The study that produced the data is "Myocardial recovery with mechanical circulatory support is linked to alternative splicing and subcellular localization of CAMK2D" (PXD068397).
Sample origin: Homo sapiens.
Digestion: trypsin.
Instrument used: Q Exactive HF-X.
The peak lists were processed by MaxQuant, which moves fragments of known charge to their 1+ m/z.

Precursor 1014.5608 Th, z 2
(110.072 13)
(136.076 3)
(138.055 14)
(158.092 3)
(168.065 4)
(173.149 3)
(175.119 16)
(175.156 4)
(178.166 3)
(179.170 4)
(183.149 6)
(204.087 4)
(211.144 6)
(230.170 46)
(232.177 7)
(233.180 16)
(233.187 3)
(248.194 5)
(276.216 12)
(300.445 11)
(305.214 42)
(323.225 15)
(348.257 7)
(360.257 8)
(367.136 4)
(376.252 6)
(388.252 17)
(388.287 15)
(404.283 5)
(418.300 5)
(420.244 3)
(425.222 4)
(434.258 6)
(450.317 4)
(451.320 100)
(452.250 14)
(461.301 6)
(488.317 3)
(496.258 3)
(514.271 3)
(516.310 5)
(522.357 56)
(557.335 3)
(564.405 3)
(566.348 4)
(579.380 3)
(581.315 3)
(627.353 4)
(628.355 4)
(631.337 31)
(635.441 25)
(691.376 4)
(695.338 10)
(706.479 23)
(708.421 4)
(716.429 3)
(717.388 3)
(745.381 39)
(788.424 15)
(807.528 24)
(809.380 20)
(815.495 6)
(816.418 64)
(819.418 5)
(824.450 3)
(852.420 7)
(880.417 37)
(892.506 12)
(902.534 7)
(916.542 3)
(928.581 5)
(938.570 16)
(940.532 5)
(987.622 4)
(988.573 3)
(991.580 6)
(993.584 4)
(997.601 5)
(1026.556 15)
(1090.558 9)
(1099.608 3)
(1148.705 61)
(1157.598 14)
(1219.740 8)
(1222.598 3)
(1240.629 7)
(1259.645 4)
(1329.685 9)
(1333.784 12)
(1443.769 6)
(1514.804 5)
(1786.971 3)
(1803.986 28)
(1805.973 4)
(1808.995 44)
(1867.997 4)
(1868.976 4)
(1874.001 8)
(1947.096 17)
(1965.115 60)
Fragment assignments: 451.320 -> y(1), 522.357 -> y(2), 635.441 -> y(3), 706.479 -> y(4), 807.528 -> y(5), 938.570 -> y(6), 1148.705 -> y(8), 1219.740 -> y(9), 1333.784 -> y(10), 452.250 -> b(1), 695.338 -> b(3), 809.380 -> b(4), 880.417 -> b(5), 1090.558 -> b(7), 566.348 -> y(8)-NH3^2+, 516.310 -> b(2)-CH4SO, 631.337 -> b(3)-CH4SO, 745.381 -> b(4)-CH4SO, 816.418 -> b(5)-CH4SO, 1026.556 -> b(7)-CH4SO, 1157.598 -> b(8)-CH4SO, 1329.685 -> b(10)-CH4SO, 852.420 -> a(5), 514.271 -> int. PLMTA, 627.353 -> int. PLMTAL, 305.214 -> cleaved tag
Best match: (tmtpro)-M(ox)QDNAPLMTALAK(tmtpro) (prob. 99%)
Mods: a TMTpro tag on the N-terminus, oxidation on M1 and a TMTpro tag on K13
Error: +1.5 ppm
Source protein: Signal recognition particle receptor subunit alpha (SRPRA, P08240)
Protein positions: 525-537
Species: Homo sapiens
Neutral mass: 2027.107 Da